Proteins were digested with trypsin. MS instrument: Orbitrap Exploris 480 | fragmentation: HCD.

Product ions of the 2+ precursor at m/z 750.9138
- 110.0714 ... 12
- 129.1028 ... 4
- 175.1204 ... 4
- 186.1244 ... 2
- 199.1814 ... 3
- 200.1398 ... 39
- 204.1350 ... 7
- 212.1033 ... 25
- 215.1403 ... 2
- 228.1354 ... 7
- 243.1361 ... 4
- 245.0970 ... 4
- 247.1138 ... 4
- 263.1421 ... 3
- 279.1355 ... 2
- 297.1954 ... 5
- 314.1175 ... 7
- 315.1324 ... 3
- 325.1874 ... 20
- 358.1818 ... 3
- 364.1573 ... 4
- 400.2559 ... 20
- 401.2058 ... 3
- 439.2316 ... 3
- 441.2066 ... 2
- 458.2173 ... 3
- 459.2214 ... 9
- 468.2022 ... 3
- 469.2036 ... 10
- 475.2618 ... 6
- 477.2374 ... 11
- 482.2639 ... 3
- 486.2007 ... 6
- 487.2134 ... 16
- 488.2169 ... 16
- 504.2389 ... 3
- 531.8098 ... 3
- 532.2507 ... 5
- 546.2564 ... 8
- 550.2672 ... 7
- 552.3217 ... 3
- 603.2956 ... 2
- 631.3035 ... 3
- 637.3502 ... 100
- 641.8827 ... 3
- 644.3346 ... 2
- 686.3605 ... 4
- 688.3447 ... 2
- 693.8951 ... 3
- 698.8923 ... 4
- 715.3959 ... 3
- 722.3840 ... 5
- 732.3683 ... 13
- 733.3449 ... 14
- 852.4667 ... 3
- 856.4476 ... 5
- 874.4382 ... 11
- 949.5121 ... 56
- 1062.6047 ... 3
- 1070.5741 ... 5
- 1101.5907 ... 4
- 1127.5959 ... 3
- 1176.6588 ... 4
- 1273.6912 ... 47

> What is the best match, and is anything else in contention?
NIPNIPHESVPVGK
Certainty: very high, 99%
Runners-up: none close

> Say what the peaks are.
Imm-H 110.0714 | y_1-H2O 129.1028 | y_2-H2O 186.1244 | a_2 200.1398 | y_2 204.1350 | internal PN 212.1033 | b_2 228.1354 | a_3 297.1954 | b_3 325.1874 | y_4 400.2559 | b_4 439.2316 | y_9++ 475.2618 | y_10++ 531.8098 | internal PHESV 550.2672 | b_5 552.3217 | y_12++ 637.3502 | internal PNIPHE 688.3447 | y_13++ 693.8951 | y_7 715.3959 | y_8 852.4667 | y_9 949.5121 | y_10 1062.6047 | b_10 1101.5907 | y_11 1176.6588 | y_12 1273.6912

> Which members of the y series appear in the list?
y2, y4, y7, y8, y9, y10, y11, y12 and y13.

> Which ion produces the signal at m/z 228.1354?
The peak at m/z 228.1354 is b_2: the first 2 residues (NI), charge 1+.

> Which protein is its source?
Serine--tRNA ligase (serS, A0A1M6LFE2, Desulfofundulus thermosubterraneus), residues 102 to 115.

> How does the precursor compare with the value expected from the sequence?
Computed m/z 750.9121, giving +2.3 ppm error.